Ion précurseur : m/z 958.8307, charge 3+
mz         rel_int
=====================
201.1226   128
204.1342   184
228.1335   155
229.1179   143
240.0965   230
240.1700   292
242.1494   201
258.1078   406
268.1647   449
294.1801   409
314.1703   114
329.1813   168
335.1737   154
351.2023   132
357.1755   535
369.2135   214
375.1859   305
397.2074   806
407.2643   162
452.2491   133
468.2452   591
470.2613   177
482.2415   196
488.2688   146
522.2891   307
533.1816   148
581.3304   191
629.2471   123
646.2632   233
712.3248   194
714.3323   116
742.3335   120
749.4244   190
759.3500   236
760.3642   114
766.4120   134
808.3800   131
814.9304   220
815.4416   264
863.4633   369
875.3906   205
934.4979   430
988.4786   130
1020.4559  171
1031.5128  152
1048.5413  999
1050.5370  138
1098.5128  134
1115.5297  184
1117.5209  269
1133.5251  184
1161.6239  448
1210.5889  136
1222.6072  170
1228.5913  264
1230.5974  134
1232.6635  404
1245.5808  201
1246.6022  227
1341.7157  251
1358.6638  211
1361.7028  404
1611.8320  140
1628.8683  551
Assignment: STSVISSNEDLLPGIEAINANNLDLFK
Match probability: 99%
Modifications: none
Molecular formula: C125H204N32O45
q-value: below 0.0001
Source protein: Uncharacterized protein (PTTT1_LOCUS38372, A0A8J9TIF8)
Organism: Phaeodactylum tricornutum
Measured neutral mass: 2873.470 Da
Peak assignments:
| m/z | ion |
|---|---|
| 201.12 | int(IS) |
| 204.13 | y_3++ |
| 228.13 | int(IN) |
| 229.12 | int(DL) |
| 258.11 | b_3-H2O |
| 268.16 | int(LPG) |
| 294.18 | y_2 |
| 314.17 | int(IEA) |
| 357.18 | b_4-H2O |
| 375.19 | b_4 |
| 397.21 | int(PGIE) |
| 407.26 | y_3 |
| 468.25 | int(PGIEA) |
| 470.26 | b_5-H2O |
| 488.27 | b_5 |
| 522.29 | y_4 |
| 581.33 | int(PGIEAI) |
| 749.42 | y_6 |
| 759.35 | b_8-NH3 |
| 766.41 | y_14++ |
| 814.93 | y_15++ |
| 863.46 | y_7 |
| 934.50 | y_8 |
| 1020.46 | b_10 |
| 1031.51 | y_9-NH3 |
| 1048.54 | y_9 |
| 1115.53 | b_11-H2O |
| 1133.53 | b_11 |
| 1161.62 | y_10 |
| 1228.59 | b_12-H2O |
| 1232.66 | y_11 |
| 1246.60 | b_12 |
| 1361.70 | y_12 |
| 1611.83 | y_15-NH3 |
| 1628.87 | y_15 |

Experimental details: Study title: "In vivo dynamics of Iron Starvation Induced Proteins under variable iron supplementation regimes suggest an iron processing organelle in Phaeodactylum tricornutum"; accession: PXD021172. Sample source (organism): Phaeodactylum tricornutum. Sample details: material: cells. The enzyme used for digestion was trypsin. The mass spectrometer used for acquisition was Q Exactive Plus.